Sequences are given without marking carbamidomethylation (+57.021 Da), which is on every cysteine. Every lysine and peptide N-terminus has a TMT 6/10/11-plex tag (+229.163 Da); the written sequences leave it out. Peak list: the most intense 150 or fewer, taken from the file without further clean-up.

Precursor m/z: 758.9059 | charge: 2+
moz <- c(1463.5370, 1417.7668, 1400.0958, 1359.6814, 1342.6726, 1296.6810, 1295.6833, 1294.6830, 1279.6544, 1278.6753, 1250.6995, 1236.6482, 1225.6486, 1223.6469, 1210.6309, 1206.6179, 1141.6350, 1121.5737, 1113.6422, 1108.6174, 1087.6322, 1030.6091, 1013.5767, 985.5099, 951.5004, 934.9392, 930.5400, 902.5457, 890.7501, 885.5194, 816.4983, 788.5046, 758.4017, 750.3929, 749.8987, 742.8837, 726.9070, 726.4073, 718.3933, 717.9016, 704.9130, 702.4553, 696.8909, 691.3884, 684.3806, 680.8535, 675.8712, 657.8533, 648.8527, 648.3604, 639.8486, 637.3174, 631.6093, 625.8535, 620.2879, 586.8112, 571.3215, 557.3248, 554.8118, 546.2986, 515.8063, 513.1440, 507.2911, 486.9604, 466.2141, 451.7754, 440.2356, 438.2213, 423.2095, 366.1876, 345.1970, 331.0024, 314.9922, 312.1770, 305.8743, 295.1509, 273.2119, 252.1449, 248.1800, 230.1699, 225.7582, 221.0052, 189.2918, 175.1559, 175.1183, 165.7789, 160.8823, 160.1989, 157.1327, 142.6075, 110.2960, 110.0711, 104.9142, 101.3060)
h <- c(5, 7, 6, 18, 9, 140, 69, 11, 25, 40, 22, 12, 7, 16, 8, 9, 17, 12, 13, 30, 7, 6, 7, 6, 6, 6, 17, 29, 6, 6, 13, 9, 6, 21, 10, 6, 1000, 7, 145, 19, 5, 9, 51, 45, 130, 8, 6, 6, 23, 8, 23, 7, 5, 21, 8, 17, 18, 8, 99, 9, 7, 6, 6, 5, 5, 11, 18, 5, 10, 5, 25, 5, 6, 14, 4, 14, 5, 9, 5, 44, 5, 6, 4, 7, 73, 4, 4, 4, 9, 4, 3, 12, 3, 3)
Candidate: DKNNM[Oxidation]QHR [90%]
PTMs: oxidation on M5
Molecular formula: C56[13C]8H107N19[15N]2O19S
Calculated mass: 1515.7982 Da
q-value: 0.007
Protein match: Heterogeneous nuclear ribonucleoprotein H3 (Hnrnph3, D3Z3N4)
Species: Mus musculus
Measured neutral mass: 1515.797 Da
Fragment ions: 110.0711 Imm-H, 175.1183 y1, 230.1699 tag ion, 295.1509 y2-17, 312.1770 y2, 345.1970 b1, 423.2095 y3-17, 440.2356 y3, 554.8118 y7-64(2+), 586.8112 y7(2+), 637.3174 y5-64, 702.4553 b2, 726.9070 precursor-64(2+), 749.8987 precursor-18(2+), 750.3929 precursor-17(2+), 788.5046 a3, 816.4983 b3, 902.5457 a4, 930.5400 b4, 1013.5767 b5-64, 1108.6174 y7-64, 1141.6350 b6-64

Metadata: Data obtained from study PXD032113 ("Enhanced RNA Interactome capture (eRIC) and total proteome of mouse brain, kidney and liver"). Sample source (organism): Mus musculus. Ex vivo enhanced RNA interactome capture (eRIC) was used to define the RNA-bound proteomes of mouse brain, kidney and liver, comparing UV-crosslinked organ cryosections with non-crosslinked controls and with the total proteome input. Experimental condition: strain: C57BL/6J; genotype: wild type. Proteins were digested with trypsin. Instrument = Orbitrap Fusion Lumos.